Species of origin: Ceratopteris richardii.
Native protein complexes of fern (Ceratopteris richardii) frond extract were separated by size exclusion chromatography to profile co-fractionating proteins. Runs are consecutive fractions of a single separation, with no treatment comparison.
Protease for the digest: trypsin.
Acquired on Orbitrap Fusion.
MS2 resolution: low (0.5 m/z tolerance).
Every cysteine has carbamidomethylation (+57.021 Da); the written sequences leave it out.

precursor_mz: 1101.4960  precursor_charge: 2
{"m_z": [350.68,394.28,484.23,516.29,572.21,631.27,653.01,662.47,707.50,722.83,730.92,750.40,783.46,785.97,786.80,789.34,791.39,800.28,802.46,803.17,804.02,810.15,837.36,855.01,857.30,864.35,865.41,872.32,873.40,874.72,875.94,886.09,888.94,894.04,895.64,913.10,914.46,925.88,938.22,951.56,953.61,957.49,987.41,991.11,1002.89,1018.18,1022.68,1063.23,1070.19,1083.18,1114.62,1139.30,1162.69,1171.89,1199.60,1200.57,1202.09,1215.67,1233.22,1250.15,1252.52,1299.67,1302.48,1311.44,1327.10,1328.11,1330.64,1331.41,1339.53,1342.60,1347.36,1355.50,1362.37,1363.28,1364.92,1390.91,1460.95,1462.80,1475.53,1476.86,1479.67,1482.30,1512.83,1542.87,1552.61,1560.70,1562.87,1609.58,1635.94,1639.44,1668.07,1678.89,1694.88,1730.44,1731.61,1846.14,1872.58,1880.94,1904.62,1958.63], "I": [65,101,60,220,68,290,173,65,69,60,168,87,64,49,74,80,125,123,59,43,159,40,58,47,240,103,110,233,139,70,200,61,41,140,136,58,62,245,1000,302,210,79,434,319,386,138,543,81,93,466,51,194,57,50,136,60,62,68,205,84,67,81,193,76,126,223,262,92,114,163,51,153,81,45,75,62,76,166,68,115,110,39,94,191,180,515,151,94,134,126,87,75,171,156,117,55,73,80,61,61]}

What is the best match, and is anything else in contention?
IQDDGLDDDTYSDSGVALFR, high

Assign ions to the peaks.
662.47 -> y6; 864.35 -> y8; 951.56 -> y9; 1114.62 -> y10; 1215.67 -> y11; 1330.64 -> y12; 1560.70 -> y14; 837.36 -> y15++; 872.32 -> b8; 987.41 -> b9; 1880.94 -> b18; 914.46 -> y17-H2O++; 873.40 -> b8 isotope

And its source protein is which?
HP domain-containing protein (KP509_23G079800, A0A8T2S3K6), residues 504 to 523.